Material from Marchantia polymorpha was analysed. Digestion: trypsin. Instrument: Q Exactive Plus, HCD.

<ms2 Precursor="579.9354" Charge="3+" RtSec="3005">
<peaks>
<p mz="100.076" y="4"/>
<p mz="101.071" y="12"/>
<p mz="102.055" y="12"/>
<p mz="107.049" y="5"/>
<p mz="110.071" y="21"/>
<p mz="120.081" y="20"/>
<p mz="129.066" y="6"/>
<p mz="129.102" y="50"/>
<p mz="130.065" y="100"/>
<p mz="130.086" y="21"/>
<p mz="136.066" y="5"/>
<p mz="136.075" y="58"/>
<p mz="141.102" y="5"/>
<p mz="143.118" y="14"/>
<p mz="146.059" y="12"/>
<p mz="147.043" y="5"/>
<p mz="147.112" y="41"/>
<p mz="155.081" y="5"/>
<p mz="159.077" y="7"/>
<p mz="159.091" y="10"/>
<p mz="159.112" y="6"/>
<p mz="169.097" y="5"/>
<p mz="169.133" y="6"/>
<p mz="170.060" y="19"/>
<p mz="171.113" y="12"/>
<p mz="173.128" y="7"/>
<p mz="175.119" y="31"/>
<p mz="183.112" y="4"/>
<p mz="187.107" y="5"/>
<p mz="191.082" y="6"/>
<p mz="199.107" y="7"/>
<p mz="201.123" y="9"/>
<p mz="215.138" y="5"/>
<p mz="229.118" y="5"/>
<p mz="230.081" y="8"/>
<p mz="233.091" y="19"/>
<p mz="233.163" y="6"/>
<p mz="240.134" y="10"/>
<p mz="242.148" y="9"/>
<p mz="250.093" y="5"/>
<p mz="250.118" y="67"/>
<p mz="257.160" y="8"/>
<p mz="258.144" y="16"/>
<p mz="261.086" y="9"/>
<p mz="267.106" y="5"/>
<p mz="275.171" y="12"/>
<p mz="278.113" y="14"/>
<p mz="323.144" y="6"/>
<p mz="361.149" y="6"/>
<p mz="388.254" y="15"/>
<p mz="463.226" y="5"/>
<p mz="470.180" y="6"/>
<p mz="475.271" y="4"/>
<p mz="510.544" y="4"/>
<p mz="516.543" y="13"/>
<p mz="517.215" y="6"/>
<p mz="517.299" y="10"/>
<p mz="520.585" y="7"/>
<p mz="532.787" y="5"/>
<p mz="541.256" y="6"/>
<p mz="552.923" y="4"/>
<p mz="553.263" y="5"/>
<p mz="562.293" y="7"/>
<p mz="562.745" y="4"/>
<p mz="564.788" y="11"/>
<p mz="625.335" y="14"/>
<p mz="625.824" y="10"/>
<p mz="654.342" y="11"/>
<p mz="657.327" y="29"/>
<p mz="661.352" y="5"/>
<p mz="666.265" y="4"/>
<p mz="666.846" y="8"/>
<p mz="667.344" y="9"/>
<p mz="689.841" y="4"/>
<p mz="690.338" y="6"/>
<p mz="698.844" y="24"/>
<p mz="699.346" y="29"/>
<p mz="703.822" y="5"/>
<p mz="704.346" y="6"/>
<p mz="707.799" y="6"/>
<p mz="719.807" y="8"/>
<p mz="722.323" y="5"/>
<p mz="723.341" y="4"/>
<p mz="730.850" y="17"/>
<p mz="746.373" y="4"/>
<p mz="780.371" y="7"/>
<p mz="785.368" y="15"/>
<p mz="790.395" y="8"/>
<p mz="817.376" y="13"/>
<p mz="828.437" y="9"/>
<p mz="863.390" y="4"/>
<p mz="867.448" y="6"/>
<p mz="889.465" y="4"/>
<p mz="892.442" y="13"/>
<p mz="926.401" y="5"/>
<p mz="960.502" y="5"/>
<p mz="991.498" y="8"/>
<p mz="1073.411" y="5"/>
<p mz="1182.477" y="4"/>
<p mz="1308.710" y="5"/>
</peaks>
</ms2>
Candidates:
#1 NYM[+15.9949]GGAHVDM[+15.9949]LELQK, 99%
Modifications: oxidation on M3 and oxidation on M10 | Theoretical neutral mass: 1736.7862 Da | Precursor error: -1.0 ppm | Observed mass: 1736.784 Da
Peaks accounted for: 250.12: a2; 136.08: imm. Y; 129.10: y1-H2O; 147.11: y1; 699.35: y13-CH4SO 2+ isotope; 657.33: y12 2+; 698.84: y13-CH4SO 2+; 130.09: y1-NH3; 110.07: imm. H; 730.85: y13 2+; 258.14: y2-NH3; 388.25: y3; 278.11: b2; 892.44: y7; 275.17: y2; 102.06: imm. E; 101.07: imm. Q; 564.79: y9 2+; 517.30: y4; 261.09: b2-NH3; 257.16: y2-H2O; 323.14: int. GGAH; 361.15: b3-CH4SO; 532.79: y9-CH4SO 2+